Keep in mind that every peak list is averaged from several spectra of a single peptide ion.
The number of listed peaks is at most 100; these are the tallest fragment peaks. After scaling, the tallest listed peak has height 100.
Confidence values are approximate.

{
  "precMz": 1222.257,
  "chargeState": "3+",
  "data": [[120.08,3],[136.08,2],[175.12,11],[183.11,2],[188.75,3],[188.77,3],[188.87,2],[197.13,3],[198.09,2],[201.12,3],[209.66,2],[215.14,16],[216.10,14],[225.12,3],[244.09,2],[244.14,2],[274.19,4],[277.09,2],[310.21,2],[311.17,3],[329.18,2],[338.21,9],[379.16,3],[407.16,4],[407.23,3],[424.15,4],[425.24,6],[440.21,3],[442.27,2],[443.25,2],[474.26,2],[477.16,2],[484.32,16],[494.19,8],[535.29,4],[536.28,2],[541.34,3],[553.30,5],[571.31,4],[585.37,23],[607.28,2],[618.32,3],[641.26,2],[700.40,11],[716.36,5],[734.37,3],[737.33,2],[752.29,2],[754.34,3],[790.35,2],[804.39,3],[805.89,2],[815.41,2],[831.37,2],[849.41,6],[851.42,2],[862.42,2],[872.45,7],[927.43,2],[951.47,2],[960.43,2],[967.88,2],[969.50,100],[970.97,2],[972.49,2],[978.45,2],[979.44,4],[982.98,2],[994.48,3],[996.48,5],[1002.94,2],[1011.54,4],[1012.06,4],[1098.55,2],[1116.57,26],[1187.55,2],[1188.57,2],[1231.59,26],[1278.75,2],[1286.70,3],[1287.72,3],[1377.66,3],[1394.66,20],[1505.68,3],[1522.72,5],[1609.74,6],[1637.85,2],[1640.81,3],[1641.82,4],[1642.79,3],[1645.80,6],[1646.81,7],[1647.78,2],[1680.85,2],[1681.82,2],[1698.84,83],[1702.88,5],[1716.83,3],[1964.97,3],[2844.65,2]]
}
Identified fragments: 175.12 y1; 274.19 y2; 484.32 y4; 585.37 y5; 700.40 y6; 872.45 y8; 969.50 y9; 1116.57 y10; 1231.59 y11; 1394.66 y12; 1522.72 y13; 1609.74 y14; 1964.97 y17; 982.98 y17²⁺; 1098.55 y10-H2O; 1505.68 y13-NH3; 183.11 LS-H2O internal; 198.09 SQ-H2O internal; 201.12 LS internal; 216.10 SQ internal; 310.21 PIV internal; 311.17 LSQ-H2O internal; 329.18 LSQ internal; 379.16 SQY internal; 407.16 QYD internal; 442.27 LLSQ internal; 443.25 ELLS internal; 494.19 SQYD internal; 120.08 immonium F; 136.08 immonium Y
Proposed peptides:
* DDEELLELVEMEVRELLSQYDFPGDDTPIVR | 90%
Molecular formula: C160H250N38O58S; Theoretical neutral mass: 3663.7502 Da; Intensity explained: 52%; Cleavages seen: 13 of 30

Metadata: Organism of origin: Escherichia coli. Fragmented using HCD.